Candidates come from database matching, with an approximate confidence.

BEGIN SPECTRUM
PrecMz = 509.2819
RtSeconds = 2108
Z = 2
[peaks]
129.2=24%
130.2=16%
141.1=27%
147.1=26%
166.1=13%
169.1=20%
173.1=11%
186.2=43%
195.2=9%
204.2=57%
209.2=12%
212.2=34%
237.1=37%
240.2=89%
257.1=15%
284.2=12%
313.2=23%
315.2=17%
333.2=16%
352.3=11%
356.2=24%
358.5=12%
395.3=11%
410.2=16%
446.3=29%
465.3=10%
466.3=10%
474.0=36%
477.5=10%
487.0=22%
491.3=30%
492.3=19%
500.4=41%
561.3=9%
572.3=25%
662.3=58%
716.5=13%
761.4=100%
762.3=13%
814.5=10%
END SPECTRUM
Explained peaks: 761.4 [y7] | 240.2 [b2-NH3] | 662.3 [y6] | 204.2 [y2] | 186.2 [y2-H2O] | 500.4 [prec-H2O++] | 474.0 [y8++] | 446.3 [y4] | 147.1 [y1] | 572.3 [b5] | 129.2 [y1-H2O] | 356.2 [b3] | 315.2 [y3-H2O] | 333.2 [y3] | 257.1 [b2] | 762.3 [y7 isotope] | 814.5 [b7] | 561.3 [y5]
Proposed sequence: AK[Carbamidomethyl]VTDIEGK
Probability correct: 70%

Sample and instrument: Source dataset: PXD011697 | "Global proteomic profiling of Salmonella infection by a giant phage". Recorded for this sample: organism: Salmonella enterica serovar Typhimurium; material: cells; medium: M9CA medium with glucose. Cleaved with trypsin. Instrument used: Orbitrap Fusion Lumos. Low-resolution MS/MS; allow 0.5 m/z on fragment masses.